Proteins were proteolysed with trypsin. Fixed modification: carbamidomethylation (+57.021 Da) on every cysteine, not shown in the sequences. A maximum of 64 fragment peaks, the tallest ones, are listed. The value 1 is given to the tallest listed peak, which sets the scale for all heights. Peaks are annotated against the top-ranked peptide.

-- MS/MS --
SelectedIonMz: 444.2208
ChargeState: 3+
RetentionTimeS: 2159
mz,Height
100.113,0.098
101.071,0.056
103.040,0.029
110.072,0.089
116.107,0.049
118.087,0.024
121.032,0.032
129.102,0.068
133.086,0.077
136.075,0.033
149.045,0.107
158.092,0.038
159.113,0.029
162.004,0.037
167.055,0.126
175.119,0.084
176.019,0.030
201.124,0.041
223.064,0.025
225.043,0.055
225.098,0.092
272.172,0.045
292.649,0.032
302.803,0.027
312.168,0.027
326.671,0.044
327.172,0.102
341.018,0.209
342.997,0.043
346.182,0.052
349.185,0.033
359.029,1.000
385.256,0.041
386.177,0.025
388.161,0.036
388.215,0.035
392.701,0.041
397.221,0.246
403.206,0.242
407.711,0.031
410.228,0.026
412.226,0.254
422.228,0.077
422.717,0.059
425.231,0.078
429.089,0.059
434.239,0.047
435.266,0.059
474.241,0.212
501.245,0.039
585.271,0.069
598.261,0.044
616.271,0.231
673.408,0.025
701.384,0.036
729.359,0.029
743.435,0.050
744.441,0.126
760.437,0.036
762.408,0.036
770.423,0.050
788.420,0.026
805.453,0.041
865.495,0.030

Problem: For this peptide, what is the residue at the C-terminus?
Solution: Arginine (R).

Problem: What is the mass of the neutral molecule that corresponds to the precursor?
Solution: 1329.641 Da; that is (m/z − 1.00728) times 3.

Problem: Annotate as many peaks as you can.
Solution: y1 (175.119); y4 (346.182); y5 (403.206); y6 (474.241); b2 (225.098); b3 (388.161); b4 (501.245); b5 (616.271); b6 (729.359); y1-NH3 (158.092); y5-NH3 (386.177); y7-NH3 (585.271); b5-H2O (598.261); Q immonium (101.071); H immonium (110.072); Y immonium (136.075)

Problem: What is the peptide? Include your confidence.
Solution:
#1 HSYIDLQAGGGGR (prob. 0.99)

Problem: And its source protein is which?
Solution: Family with sequence similarity 171, member A2 (Fam171a2, D3ZT47, Rattus norvegicus), residues 665 to 677.

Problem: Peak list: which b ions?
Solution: b2, b3, b4, b5 and b6.